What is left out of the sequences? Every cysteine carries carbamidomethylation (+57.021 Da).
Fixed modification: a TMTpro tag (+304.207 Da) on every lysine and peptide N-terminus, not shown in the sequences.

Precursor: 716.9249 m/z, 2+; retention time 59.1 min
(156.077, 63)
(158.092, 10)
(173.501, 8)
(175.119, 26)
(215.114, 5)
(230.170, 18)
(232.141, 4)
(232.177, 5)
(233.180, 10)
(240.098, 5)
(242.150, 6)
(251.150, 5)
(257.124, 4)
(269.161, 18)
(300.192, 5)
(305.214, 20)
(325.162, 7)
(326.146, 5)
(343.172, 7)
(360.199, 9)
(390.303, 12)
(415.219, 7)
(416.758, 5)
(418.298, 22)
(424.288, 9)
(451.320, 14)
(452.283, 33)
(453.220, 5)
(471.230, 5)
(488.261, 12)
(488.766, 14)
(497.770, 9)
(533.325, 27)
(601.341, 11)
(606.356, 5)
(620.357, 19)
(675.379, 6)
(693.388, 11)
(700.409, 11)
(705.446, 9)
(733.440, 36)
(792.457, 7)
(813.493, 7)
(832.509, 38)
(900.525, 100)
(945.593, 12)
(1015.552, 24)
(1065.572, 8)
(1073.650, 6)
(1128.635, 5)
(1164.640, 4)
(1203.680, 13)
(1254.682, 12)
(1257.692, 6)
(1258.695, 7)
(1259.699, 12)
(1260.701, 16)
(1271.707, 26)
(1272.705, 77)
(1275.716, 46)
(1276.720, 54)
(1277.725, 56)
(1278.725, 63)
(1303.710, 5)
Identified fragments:
| m/z | ion |
|---|---|
| 158.092 | y1-17 |
| 175.119 | y1 |
| 215.114 | y2-17 |
| 232.141 | y2 |
| 300.192 | internal-SIV |
| 305.214 | cleaved tag |
| 343.172 | y3-17 |
| 360.199 | y3 |
| 390.303 | a1 |
| 415.219 | internal-DSIV |
| 418.298 | b1 |
| 471.230 | y4-17 |
| 488.261 | y4 |
| 533.325 | b2 |
| 601.341 | y5 |
| 620.357 | b3 |
| 700.409 | y6 |
| 705.446 | a4 |
| 733.440 | b4 |
| 813.493 | y7 |
| 832.509 | b5 |
| 900.525 | y8 |
| 945.593 | b6 |
| 1015.552 | y9 |
| 1073.650 | b7 |
Leading candidate: LDSIVIQQGR
Posterior probability: 99%
Modified residues: only the fixed ones
Formula: C56[13C]7H110N16[15N]2O19
Precursor error: -1.2 ppm
Matched intensity: 39%

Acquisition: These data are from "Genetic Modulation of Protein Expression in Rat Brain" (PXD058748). The sample originates from Rattus norvegicus. Recorded for this sample: material: whole brain. Cleaved with trypsin. The spectra come from Orbitrap Fusion, and fragmentation was by HCD.